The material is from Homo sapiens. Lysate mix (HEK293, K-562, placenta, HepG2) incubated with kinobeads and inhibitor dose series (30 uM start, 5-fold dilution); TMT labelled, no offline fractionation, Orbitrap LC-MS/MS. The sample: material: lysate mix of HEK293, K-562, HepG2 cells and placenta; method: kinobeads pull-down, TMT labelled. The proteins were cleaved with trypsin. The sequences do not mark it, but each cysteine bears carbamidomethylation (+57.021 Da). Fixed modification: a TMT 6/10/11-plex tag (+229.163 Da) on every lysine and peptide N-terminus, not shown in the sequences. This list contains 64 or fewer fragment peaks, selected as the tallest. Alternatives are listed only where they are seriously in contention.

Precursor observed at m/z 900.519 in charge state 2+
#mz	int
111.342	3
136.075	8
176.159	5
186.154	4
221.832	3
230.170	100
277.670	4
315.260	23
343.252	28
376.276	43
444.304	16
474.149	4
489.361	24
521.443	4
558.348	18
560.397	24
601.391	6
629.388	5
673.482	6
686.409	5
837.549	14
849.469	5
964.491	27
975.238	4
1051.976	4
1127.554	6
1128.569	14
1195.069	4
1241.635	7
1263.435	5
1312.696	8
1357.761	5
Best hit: LTNAGYDYLALK 99%
Theoretical neutral mass: 1799.0235 Da
Backbone bonds with an ion: 11 of 11
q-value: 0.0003
Protein match: Serine/threonine-protein kinase RIO2 (RIOK2, Q9BVS4)
Location: 75-86
Precursor neutral mass: 1799.023 Da
Order not shown by the fragments: none
Fragment annotation:
376.28: y1
489.36: y2
560.40: y3
673.48: y4
343.25: b1
444.30: b2
558.35: b3
629.39: b4
686.41: b5
849.47: b6
964.49: b7
1127.55: b8
315.26: a1
601.39: a4
136.08: imm. Y
230.17: intact tag